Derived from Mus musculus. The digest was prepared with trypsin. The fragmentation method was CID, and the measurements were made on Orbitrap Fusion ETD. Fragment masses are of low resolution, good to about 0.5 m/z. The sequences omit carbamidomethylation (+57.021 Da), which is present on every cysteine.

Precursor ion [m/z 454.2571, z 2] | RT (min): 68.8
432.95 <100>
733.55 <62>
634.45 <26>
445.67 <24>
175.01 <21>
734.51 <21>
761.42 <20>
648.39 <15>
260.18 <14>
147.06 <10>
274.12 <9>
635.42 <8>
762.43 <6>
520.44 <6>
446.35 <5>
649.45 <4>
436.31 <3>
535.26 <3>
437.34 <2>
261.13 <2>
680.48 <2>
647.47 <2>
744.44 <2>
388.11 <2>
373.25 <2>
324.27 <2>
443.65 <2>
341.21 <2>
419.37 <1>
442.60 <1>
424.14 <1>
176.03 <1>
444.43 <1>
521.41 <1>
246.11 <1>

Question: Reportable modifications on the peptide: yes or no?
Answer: Yes, report carbamylation on the N-terminus.

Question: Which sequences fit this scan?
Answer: [Carbamyl]-MVNFLLK (prob. 90%)

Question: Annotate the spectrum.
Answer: [(147.06, "y1+ or a1+"), (175.01, "b1+"), (260.18, "y2+"), (274.12, "b2+"), (373.25, "y3+"), (520.44, "y4+"), (521.41, "y4+ isotope"), (535.26, "b4+"), (634.45, "y5+"), (635.42, "y5+ isotope"), (648.39, "b5+"), (649.45, "b5+ isotope"), (733.55, "y6+"), (734.51, "y6+ isotope"), (744.44, "b6-NH3+"), (761.42, "b6+"), (762.43, "b6+ isotope")]

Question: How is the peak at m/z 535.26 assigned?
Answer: That's b4+ at m/z 535.26, in other words the first 4 residues (MVNF), charge 1+.

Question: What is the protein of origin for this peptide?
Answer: Ankyrin-2 (Ank2, Q8C8R3), residues 743 to 749.

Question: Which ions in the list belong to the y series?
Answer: y2, y3, y4, y5 and y6.

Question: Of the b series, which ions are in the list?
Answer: b1, b2, b4, b5 and b6.